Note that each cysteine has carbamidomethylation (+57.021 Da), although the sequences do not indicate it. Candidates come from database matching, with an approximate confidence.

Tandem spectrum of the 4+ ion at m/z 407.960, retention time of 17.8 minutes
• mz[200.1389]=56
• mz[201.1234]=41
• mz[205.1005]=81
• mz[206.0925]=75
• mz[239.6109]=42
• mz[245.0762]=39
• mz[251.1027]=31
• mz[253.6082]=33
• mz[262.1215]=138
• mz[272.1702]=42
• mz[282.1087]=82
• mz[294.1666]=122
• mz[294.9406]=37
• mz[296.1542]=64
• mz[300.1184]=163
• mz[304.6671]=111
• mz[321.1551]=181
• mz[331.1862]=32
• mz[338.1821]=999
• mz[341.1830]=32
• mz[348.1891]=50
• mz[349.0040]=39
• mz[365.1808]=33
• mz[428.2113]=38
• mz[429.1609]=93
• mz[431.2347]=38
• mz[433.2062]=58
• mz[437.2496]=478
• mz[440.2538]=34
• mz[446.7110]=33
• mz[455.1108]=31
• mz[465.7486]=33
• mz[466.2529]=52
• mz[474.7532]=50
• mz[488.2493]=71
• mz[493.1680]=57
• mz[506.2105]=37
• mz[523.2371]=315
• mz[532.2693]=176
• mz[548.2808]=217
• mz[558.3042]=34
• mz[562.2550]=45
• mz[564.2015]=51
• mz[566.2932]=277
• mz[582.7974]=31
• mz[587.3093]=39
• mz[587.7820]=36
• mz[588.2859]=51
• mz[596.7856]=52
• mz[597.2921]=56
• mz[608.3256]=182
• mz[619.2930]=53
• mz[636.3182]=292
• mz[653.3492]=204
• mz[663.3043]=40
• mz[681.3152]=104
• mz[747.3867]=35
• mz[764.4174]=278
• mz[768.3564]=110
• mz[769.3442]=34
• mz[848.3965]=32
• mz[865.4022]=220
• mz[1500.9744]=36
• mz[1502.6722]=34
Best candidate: RHDNIKPSDEVYR - 0.99
PTMs: none
Bonds covered: 10 of 12
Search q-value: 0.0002
Source protein: Pre-mRNA-processing factor 39 (PRPF39, Q86UA1)
Location: 141-153
Protein's organism: Homo sapiens
Precursor neutral mass: 1627.811 Da
Order not shown by the fragments: R1-H2, Y12-R13
Marked peaks: 205.1005 [b(3) 2+], 245.0762 [int(DE)], 253.6082 [b(4)-NH3 2+], 262.1215 [b(4) 2+], 282.1087 [int(PSD-H2O)], 294.1666 [b(2)], 300.1184 [int(PSD)], 321.1551 [y(2)-NH3], 338.1821 [y(2)], 428.2113 [int(KPSD)], 429.1609 [int(PSDE)], 431.2347 [b(7) 2+], 433.2062 [y(7) 2+], 437.2496 [y(3)], 465.7486 [b(8)-H2O 2+], 474.7532 [b(8) 2+], 488.2493 [y(8)-H2O 2+], 506.2105 [b(4)-NH3], 523.2371 [b(4)], 532.2693 [b(9) 2+], 548.2808 [y(4)-H2O], 566.2932 [y(4)], 587.7820 [b(10)-H2O 2+], 588.2859 [b(10)-H2O 2+ isotope], 596.7856 [b(10) 2+], 597.2921 [b(10) 2+ isotope], 608.3256 [a(5)], 619.2930 [b(5)-NH3], 636.3182 [b(5)], 663.3043 [y(5)-H2O], 681.3152 [y(5)], 747.3867 [b(6)-NH3], 764.4174 [b(6)], 768.3564 [y(6)], 865.4022 [y(7)]

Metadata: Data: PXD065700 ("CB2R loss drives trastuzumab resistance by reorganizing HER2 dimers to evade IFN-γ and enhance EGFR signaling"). Source species: Homo sapiens. The peptides result from digestion with trypsin. Spectra were recorded on Q Exactive using HCD fragmentation.